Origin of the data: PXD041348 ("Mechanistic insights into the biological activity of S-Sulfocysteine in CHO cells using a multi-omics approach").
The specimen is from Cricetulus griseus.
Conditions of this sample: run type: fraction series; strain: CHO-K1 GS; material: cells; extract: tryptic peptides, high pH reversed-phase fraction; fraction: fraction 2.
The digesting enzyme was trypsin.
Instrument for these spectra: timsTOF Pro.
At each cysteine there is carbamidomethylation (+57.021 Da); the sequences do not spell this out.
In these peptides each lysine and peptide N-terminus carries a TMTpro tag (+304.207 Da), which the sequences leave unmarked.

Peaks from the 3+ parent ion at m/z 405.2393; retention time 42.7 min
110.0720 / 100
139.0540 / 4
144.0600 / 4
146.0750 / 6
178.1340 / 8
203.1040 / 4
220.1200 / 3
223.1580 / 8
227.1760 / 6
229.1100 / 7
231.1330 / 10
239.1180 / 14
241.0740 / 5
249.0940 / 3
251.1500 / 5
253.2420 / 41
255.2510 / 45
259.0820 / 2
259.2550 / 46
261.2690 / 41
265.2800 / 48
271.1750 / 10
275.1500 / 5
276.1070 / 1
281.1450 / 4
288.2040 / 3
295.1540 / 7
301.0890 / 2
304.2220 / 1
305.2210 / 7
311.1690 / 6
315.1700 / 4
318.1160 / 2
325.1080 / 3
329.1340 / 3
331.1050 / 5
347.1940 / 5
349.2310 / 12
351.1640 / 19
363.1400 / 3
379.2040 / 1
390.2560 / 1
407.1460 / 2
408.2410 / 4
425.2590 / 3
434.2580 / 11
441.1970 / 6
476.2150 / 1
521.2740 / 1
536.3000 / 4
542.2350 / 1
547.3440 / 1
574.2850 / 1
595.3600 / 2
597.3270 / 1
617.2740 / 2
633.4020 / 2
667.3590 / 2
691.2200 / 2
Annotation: Imm-H = 110.0720 | b1 = 434.2580 | y2-NH3 = 271.1750 | y3-NH3 = 408.2410 | y4-NH3 = 536.3000 | y2 = 288.2040 | y3 = 425.2590 | y5 = 667.3590 | b2 = 547.3440
Candidates, best first:
  ELNQHLR (prob. 75%)
  EINQHIR (prob. 10%)